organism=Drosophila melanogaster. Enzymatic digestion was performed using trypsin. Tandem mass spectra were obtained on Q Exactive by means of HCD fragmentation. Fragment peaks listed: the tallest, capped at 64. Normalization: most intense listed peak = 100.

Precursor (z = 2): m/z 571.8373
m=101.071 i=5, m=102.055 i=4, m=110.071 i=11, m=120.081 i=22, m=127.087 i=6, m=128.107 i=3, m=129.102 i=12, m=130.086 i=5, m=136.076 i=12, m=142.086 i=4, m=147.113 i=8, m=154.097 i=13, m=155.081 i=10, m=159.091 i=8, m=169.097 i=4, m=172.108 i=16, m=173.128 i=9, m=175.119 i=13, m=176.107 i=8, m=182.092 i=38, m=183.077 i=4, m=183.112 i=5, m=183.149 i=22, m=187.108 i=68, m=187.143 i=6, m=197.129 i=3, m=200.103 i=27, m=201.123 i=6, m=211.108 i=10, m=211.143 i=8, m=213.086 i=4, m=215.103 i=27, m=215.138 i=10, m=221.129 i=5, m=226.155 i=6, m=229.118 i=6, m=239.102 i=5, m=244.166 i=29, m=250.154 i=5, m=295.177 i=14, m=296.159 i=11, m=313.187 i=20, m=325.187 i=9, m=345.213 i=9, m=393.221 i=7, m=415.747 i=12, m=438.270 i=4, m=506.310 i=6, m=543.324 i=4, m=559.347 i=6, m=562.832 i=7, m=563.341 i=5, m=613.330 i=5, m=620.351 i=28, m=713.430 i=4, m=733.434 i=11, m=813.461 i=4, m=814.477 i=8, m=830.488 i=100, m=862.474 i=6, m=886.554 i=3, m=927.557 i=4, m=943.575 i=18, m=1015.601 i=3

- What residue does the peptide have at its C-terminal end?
  Arginine (R)

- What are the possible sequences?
  QALPINLAFR
How sure: secure

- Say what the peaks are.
  101.071 = a1; 120.081 = immonium F; 172.108 = a2; 175.119 = y1; 182.092 = b2-H2O; 183.077 = b2-NH3; 183.149 = int LP-CO; 200.103 = b2; 211.143 = int LP; 295.177 = b3-H2O; 296.159 = b3-NH3; 313.187 = b3; 325.187 = int PIN; 393.221 = y3; 415.747 = y7(2+); 438.270 = int LPIN; 506.310 = y4; 562.832 = precursor-H2O(2+); 620.351 = y5; 733.434 = y6; 813.461 = y7-NH3; 830.488 = y7; 943.575 = y8

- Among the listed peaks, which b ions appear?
  b2 and b3.

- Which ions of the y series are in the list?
  y1, y3, y4, y5, y6, y7 and y8.

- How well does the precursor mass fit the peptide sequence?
  Error in ppm: -0.6 (calculated m/z 571.8377).

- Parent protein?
  Interleukin enhancer-binding factor 2 homolog (CG5641, Q9VG73), residues 267 to 276.